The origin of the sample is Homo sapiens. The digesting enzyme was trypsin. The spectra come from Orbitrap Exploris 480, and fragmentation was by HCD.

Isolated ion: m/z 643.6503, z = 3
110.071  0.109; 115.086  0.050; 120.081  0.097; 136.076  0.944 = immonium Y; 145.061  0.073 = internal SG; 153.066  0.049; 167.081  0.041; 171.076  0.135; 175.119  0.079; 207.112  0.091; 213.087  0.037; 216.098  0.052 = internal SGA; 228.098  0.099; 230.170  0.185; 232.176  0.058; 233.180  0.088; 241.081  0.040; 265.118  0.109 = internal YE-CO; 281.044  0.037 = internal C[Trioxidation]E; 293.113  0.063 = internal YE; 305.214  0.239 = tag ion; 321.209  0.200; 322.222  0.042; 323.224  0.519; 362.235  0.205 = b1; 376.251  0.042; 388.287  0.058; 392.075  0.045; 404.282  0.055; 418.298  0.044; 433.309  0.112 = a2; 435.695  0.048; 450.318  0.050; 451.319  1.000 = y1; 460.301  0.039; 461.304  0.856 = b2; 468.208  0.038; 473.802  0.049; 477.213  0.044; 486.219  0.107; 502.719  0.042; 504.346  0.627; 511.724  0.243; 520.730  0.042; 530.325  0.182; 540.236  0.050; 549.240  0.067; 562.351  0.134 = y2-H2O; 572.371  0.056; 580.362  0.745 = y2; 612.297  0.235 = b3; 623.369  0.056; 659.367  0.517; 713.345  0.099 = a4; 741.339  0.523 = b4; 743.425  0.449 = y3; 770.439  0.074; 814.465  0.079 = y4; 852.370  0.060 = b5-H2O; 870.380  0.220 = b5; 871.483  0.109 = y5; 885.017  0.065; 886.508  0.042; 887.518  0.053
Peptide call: [TMTpro]-GVC[Trioxidation]EETSGAYEK[TMTpro] - very likely
PTMs: a TMTpro tag on the N-terminus, trioxidation on C3 and a TMTpro tag on K12
Molecular formula: C68[13C]14H131N15[15N]4O31S
Mass error: -2.0 ppm
Explained intensity: 58%
Backbone bonds with an ion: 10 of 11
Taxon: Homo sapiens
Residues the ladder does not order: T6-S7